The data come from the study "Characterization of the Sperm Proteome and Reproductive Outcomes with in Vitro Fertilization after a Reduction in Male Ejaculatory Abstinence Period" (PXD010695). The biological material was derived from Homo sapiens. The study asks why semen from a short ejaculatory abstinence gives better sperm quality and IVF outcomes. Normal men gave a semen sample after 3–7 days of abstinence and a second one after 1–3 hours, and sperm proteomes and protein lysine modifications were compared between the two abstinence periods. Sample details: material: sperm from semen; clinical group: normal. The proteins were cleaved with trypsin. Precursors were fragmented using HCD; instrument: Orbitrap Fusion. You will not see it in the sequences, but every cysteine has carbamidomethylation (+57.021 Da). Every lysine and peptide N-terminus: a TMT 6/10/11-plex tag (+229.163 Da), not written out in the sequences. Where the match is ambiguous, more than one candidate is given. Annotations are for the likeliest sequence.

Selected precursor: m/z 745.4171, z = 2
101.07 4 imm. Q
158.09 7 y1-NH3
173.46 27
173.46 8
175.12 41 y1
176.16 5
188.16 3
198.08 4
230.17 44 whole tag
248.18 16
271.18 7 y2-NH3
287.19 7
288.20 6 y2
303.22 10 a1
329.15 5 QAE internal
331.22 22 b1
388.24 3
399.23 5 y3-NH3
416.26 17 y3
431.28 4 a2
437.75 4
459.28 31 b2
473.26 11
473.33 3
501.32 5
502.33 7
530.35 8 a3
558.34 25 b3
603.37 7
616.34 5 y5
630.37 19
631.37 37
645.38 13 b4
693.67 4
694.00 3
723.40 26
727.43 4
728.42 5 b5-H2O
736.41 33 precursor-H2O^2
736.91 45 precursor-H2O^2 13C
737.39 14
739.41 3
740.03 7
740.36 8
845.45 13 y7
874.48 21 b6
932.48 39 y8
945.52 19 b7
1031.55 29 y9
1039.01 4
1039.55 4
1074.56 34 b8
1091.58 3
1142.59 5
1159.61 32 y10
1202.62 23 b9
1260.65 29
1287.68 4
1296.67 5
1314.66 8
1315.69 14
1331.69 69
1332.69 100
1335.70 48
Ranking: {"TQVSTQAEQLR": "fairly high, 90%"}
Mods: only the fixed ones
Elemental formula: C59[13C]4H109N18[15N]O22
Precursor mass error: +6.5 ppm
Matched intensity: 51%
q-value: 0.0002
Source protein: Apolipoprotein A-IV (APOA4, P06727)
Protein positions: 144-154
Stretches of unproven order: T5-Q6